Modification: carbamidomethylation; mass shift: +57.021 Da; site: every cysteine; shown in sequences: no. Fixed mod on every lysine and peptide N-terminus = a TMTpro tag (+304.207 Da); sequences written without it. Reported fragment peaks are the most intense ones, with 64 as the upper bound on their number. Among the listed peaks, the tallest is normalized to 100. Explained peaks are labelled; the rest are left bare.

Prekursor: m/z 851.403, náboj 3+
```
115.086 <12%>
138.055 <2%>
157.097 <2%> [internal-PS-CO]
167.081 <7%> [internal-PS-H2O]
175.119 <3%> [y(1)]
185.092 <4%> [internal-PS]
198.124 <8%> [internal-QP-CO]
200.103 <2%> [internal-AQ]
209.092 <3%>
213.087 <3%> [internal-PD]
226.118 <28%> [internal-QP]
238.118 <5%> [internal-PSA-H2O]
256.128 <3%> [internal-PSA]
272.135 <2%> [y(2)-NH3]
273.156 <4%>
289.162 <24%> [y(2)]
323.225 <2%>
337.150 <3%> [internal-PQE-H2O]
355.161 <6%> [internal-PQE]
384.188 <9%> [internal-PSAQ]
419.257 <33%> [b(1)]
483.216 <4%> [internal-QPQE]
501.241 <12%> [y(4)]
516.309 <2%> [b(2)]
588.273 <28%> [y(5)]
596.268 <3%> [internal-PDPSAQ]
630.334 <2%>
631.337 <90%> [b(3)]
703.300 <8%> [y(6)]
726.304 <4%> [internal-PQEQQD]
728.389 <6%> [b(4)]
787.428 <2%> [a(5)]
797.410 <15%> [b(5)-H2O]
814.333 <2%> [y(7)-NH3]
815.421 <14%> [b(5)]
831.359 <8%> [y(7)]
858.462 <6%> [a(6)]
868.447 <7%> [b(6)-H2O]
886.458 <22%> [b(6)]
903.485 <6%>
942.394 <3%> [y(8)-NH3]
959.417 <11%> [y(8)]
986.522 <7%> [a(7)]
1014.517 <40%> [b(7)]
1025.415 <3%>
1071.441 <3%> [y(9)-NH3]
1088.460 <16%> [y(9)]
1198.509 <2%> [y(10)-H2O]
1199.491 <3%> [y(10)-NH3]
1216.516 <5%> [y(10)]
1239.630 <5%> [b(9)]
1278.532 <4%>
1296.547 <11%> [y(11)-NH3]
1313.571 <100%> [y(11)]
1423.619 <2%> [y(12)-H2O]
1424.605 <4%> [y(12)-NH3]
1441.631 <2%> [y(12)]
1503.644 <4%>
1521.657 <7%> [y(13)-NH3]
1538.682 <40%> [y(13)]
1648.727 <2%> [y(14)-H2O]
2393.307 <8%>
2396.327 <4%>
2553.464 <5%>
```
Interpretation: NPDPSAQPQPQEQQDSPDNR
ID confidence: secure
Modifications: only the fixed ones
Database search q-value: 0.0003
From protein: Serpin family F member 2 (Serpinf2, A0A8I6AQI7)
Location: 505-524
Measured neutral mass: 2551.187 Da
Order not shown by the fragments: P17-D18

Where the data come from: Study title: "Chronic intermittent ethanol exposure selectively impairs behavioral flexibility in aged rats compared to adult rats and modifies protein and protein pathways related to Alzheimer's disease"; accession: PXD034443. The biological source of the sample is Rattus norvegicus. Conditions of this sample: material: hippocampus; time: aged (70 weeks old at start); tmt mix: ethanol gavage and water gavage rats; fraction: 2. Proteins were cut into peptides with trypsin. The instrument was Q Exactive HF.